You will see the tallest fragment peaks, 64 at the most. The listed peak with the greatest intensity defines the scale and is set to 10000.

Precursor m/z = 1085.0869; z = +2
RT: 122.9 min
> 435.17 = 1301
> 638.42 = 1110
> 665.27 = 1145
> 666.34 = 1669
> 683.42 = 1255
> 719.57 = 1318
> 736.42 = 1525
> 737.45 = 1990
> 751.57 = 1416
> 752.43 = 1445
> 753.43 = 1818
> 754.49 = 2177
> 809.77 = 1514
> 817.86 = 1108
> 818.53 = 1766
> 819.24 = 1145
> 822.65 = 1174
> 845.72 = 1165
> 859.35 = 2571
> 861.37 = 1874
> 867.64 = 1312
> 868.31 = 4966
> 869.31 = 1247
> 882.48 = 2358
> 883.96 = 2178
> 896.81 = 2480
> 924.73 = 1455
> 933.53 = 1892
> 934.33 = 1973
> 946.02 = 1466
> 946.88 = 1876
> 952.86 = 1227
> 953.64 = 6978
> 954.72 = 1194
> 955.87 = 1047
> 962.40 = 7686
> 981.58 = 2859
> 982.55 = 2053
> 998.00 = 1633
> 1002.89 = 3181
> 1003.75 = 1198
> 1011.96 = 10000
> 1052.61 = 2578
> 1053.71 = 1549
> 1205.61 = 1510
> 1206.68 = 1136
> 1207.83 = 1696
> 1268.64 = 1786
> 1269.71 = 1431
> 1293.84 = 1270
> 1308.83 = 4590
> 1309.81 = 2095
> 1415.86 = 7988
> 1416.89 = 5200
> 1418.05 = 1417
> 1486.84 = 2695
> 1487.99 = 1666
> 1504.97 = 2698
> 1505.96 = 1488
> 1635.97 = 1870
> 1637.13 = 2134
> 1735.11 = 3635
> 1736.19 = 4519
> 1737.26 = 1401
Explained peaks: 1011.96 b20++ | 1415.86 y13+ | 962.40 y9+ | 1416.89 y13+ iso1 | 868.31 b17++ | 1308.83 b13+ | 1736.19 b17+ iso1 | 1735.11 b17+ | 1504.97 b15+ | 1486.84 y14+ | 754.49 b8+ | 1637.13 b16+ iso1 | 1309.81 b13+ iso1 | 737.45 b8-NH3+ | 861.37 y8+ | 1635.97 b16+ | 818.53 b16++ | 1207.83 b12+ | 1487.99 y14+ iso1 | 736.42 b8-H2O+ | 1205.61 y11+ | 1505.96 b15+ iso1 | 435.17 y4+ | 683.42 b7+ | 665.27 y6+ | 1206.68 y11+ iso1
Putative IDs:
- TNLIAGLAPLKDTPVMVMGVE, probability 99%
Formula: C96H165N23O29S2 | Precursor error: +0.3 ppm | Intensity explained: 54% | Bond coverage: 9 of 20 | Neutral mass: 2168.159 Da

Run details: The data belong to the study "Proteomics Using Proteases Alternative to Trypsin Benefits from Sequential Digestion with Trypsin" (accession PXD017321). The sample was sourced from Schizosaccharomyces pombe OY26. Sample conditions: strain: oy26; material: whole cell lysate; extract: in-gel digest with GluC. Protease used: Glu-C. MS2 spectra: CID, acquired on LTQ Orbitrap Elite. Fragment m/z values are accurate only to about 0.5.